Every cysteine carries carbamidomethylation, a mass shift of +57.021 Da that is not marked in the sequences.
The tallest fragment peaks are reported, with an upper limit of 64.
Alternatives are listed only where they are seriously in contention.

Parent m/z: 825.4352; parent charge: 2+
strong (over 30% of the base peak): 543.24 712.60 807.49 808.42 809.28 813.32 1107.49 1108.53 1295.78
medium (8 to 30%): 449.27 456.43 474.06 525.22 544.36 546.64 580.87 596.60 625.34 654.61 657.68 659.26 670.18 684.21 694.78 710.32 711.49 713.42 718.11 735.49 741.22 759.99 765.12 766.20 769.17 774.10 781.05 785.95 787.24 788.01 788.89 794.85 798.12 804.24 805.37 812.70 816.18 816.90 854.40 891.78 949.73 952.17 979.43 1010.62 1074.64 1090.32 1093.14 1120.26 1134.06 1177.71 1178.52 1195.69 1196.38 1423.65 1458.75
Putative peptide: LIGATSPHNSEPGTIR
Match confidence: 99%
Alternatives: none
PTMs: none | Share of listed intensity explained: 25% | Cleavages seen: 3 of 15 | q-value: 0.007 | Neutral mass: 1648.856 Da
Ion assignments:
1107.49: y10
1295.78: y12 +TS
1423.65: y14 +GA
712.60: y14++
525.22: b6-H2O
1458.75: b15-NH3
543.24: y5 or b6
1108.53: y10 iso1

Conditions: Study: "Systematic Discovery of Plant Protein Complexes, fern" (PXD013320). The analysed material came from Ceratopteris richardii. The protease here was trypsin. Instrument of acquisition: Orbitrap Fusion. MS2 resolution: low (0.5 m/z tolerance).